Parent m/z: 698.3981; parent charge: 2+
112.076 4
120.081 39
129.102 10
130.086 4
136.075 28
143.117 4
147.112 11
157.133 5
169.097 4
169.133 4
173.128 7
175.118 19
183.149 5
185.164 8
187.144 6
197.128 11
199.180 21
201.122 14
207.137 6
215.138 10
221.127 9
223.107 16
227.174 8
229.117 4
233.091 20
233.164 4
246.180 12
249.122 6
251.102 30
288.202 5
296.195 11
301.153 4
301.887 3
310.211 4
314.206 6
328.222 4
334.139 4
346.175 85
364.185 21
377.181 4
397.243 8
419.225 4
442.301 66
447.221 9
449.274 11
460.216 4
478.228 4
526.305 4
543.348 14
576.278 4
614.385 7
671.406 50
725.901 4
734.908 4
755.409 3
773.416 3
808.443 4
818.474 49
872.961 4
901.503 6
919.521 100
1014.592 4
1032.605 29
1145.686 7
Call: YSLITFGATPVVK, 99%
Matched intensity: 84% | Cleavages seen: 10 of 12 | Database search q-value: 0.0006 | Taxon: Stylophora pistillata | Stretches of unproven order: Y1-S2, P10-V11
Identified fragments: {"120.081": "Imm-F", "129.102": "y1-H2O", "130.086": "y1-NH3", "136.075": "Imm-Y", "147.112": "y1", "169.133": "internal PV-CO", "173.128": "internal SL-CO", "187.144": "internal IT-CO", "197.128": "internal PV", "199.180": "internal LI-CO", "201.122": "internal SL", "215.138": "internal IT", "221.127": "internal TF-CO", "223.107": "a2", "227.174": "internal LI", "233.091": "b2-H2O", "246.180": "y2", "249.122": "internal TF", "251.102": "b2", "296.195": "internal PVV", "314.206": "internal SLI", "328.222": "y3-NH3", "346.175": "b3-H2O", "364.185": "b3", "377.181": "internal TFGA", "397.243": "internal TPVV", "419.225": "internal ITFG", "442.301": "y4", "543.348": "y5", "614.385": "y6", "671.406": "y7", "818.474": "y8", "901.503": "y9-H2O", "919.521": "y9", "1014.592": "y10-H2O", "1032.605": "y10", "1145.686": "y11"}

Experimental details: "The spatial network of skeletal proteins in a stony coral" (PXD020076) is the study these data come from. Taxon: Stylophora pistillata. Recorded for this sample: material: skeleton (cleaned skeletal powder); treatment: BS3 cross-linking; extract: EDTA-insoluble skeletal organic matrix. Protease for the digest: trypsin. Measurements were performed with Q Exactive HF as the instrument.